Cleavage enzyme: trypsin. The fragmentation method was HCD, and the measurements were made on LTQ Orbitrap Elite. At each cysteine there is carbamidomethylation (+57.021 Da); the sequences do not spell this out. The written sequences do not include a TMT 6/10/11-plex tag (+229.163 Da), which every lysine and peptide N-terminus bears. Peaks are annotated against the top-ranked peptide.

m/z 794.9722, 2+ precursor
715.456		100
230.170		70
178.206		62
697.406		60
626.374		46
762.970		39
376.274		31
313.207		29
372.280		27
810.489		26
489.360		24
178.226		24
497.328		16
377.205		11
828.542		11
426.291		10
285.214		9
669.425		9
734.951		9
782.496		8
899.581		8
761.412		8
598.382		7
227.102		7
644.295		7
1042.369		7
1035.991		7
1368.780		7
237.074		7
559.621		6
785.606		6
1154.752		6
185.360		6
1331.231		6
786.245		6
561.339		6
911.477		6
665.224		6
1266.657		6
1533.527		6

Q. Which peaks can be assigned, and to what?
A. 376.274 = y1 | 489.360 = y2 | 715.456 = y4 | 828.542 = y5 | 899.581 = y6 | 377.205 = b1 | 761.412 = b5 | 426.291 = b2-CH4SO | 497.328 = b3-CH4SO | 626.374 = b4-CH4SO | 697.406 = b5-CH4SO | 810.489 = b6-CH4SO | 762.970 = prec-CH4SO++ | 230.170 = cleaved tag

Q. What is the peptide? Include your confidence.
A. M(+15.99)IAEAIPELK
ID confidence: 0.99

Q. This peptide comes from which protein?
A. Malate dehydrogenase, mitochondrial (Mdh2, P08249), residues 315 to 324.

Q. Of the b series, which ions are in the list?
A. b1 and b5.